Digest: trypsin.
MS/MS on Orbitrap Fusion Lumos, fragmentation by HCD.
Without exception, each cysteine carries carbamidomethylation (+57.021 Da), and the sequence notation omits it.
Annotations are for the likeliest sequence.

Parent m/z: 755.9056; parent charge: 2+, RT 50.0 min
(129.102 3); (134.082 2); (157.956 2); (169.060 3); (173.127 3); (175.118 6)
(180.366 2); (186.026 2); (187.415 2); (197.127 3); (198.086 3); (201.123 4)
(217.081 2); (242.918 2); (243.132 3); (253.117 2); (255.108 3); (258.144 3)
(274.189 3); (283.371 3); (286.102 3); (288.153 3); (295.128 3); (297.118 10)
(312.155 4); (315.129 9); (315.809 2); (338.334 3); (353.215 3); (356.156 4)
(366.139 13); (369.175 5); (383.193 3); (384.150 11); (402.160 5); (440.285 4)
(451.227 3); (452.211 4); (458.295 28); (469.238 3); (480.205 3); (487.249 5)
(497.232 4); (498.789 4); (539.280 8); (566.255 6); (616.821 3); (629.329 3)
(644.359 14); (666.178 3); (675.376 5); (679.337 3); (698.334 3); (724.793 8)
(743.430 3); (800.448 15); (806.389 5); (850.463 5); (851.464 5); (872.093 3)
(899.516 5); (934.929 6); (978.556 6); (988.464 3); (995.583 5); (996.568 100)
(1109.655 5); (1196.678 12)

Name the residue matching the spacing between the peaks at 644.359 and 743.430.
Peak-to-peak difference 99.071; matches valine (V), residue mass 99.068.

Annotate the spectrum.
ion	m/z
y10	996.568
y4	458.295
y8	800.448
y6	644.359
y12	1196.678
b4-H2O	384.150
b3-H2O	297.118
b3	315.129
int. PVGVGQ[Deamidated]	539.280
y10-H2O	978.556
b4	402.160
y11	1109.655
y9	899.516
y10++	498.789
int. SL	201.123
b5-H2O	497.232
y4-H2O	440.285
b2-H2O	169.060
int. VGQ[Deamidated]P	383.193
y7	743.430
y1-H2O	129.102
int. PV	197.127
int. PVGV	353.215
int. SL-CO	173.127

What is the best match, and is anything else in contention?
EGQSLPVGVGQ[Deamidated]PTLK 0.98

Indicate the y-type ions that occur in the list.
y4, y6, y7, y8, y9, y10, y11 and y12.

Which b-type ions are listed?
b3 and b4.

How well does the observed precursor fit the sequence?
The calculated m/z equals 755.9092; accordingly, the error equals -4.8 ppm.

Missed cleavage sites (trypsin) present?
The peptide contains none.